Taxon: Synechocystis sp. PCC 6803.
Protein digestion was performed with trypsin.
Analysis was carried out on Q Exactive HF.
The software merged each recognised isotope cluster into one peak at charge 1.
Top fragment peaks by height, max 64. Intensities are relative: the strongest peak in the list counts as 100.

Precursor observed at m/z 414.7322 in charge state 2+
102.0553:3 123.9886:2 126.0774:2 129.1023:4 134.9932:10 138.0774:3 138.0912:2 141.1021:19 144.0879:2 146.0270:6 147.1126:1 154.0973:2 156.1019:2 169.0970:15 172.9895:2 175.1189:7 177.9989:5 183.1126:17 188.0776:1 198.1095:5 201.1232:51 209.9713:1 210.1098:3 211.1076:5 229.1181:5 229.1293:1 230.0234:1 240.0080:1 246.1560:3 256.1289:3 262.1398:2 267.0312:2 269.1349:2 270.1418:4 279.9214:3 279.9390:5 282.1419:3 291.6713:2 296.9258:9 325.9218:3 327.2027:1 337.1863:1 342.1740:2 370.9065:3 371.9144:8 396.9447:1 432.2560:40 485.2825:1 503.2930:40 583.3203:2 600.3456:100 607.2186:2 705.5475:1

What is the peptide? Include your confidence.
EVPASVAR (confident, 98%)

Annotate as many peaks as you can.
102.0553: a1 | 141.1021: int. PA-CO | 169.0970: int. PA | 175.1189: y1 | 201.1232: a2 | 211.1076: b2-H2O | 229.1181: b2 | 229.1293: y2-NH3 | 246.1560: y2 | 256.1289: int. PAS | 291.6713: y6-H2O 2+ | 432.2560: y4 | 485.2825: y5-H2O | 503.2930: y5 | 583.3203: y6-NH3 | 600.3456: y6

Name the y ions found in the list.
y1, y2, y4, y5 and y6.

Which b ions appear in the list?
b2.

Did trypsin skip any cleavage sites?
It has none.

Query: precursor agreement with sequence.
That is an error of -0.3 ppm, since the calculated m/z is 414.7323.